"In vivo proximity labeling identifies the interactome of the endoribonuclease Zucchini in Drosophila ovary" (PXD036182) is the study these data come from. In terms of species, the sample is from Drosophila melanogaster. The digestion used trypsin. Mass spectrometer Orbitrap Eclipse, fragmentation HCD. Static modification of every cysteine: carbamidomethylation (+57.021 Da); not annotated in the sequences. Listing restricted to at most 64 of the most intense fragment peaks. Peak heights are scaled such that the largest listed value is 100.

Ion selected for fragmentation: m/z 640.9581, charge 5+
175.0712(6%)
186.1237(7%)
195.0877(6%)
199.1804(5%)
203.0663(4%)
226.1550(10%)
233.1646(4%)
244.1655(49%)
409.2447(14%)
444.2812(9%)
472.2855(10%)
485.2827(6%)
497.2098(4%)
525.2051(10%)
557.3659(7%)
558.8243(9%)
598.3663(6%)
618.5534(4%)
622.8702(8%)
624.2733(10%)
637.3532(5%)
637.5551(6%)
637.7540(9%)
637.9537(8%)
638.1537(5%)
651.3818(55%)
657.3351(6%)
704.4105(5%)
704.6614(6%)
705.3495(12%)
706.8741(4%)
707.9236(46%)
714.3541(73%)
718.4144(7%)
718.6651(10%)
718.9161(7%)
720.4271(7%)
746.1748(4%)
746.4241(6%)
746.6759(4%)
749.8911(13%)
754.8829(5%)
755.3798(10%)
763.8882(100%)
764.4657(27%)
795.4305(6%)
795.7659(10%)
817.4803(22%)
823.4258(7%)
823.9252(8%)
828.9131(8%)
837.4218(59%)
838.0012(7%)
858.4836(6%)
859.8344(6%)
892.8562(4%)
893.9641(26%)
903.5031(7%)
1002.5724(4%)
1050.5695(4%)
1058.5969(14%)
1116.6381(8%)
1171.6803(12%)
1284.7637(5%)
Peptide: DSQGHVFATRLTNVFIIGKGNKPYISLPK
ID confidence: near certain
Elemental formula: C147H234N40O40; Monoisotopic mass: 3199.7506 Da; Error: +1.1 ppm; Bond coverage: 16 of 28; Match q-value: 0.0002; Protein's organism: Drosophila melanogaster; Residues whose order the peaks leave open: D1-S2, Q3-H5, F7-T12, G20-K22, S26-L27, P28-K29
Fragment assignments: 175.07 is a2+ | 186.12 is int(GK) | 195.09 is int(GH) | 203.07 is b2+ | 226.16 is y2-H2O+ | 244.17 is y2+ | 409.24 is y7++ | 444.28 is y4+ | 472.29 is y13+++ | 485.28 is int(RLTN) | 497.21 is a5+ | 525.21 is b5+ | 557.37 is y5+ | 558.82 is y10++ | 622.87 is y11++ | 624.27 is b6+ | 637.35 is precursor-H2O^5 | 637.56 is precursor-NH3^5 | 637.75 is precursor-NH3^5 iso1 | 637.95 is precursor-NH3^5 iso2 | 638.15 is precursor-NH3^5 iso3 | 651.38 is y12++ | 657.34 is b12++ | 705.35 is b13-H2O++ | 707.92 is y13++ | 714.35 is b13++ | 720.43 is y6+ | 754.88 is b14-H2O++ | 755.38 is b14-NH3++ | 763.89 is b14++ | 764.47 is y14++ | 795.43 is b22+++ | 795.77 is b22+++ iso1 | 817.48 is y7+ | 828.91 is b15-NH3++ | 837.42 is b15++ | 838.00 is y15++ | 859.83 is y23+++ | 892.86 is y24+++ | 893.96 is b16++ | 1116.64 is y10+ | 1171.68 is y21-NH3++